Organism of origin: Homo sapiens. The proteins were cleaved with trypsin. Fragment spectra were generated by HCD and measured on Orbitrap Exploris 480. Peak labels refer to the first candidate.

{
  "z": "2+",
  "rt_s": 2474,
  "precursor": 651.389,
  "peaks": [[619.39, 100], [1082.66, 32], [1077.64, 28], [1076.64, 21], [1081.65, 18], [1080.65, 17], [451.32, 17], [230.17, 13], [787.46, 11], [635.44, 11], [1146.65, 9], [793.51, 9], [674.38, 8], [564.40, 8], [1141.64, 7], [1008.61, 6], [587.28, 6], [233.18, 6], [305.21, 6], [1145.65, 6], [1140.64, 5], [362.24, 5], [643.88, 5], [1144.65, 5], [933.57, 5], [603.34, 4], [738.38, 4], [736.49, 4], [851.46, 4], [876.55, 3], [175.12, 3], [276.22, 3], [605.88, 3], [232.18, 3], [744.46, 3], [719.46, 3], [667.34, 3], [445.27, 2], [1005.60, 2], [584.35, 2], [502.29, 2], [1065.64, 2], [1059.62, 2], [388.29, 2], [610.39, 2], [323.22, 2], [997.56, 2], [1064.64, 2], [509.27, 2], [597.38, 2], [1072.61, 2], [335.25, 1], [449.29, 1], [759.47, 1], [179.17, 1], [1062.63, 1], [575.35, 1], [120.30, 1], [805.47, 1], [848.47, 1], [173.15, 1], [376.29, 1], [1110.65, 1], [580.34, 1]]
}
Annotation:
  619.39 prec-CH4SO++
  451.32 y1
  787.46 b6-CH4SO
  635.44 y3
  793.51 y5
  674.38 b5-CH4SO
  564.40 y2
  305.21 tag ion
  362.24 b1
  603.34 b4-CH4SO
  738.38 b5
  736.49 y4
  851.46 b6
  876.55 y6-CH4SO
  719.46 y4-NH3
  667.34 b4
  445.27 b2-CH4SO
  502.29 b3-CH4SO
  509.27 b2
Proposed sequence: [TMTpro]-GM[Oxidation]GTALK[TMTpro]
Chance of being right: 0.99
Close rivals: nothing close
Modifications: a TMTpro tag on the N-terminus, oxidation on M2 and a TMTpro tag on K7
Molecular formula: C44[13C]14H102N10[15N]4O16S
Theoretical neutral mass: 1300.7670 Da
Share of listed intensity explained: 46%
Backbone bonds with an ion: 6 of 6
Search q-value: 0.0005
Protein match: Prohibitin-2 (PHB2, Q99623)
Organism: Homo sapiens
Neutral mass: 1300.763 Da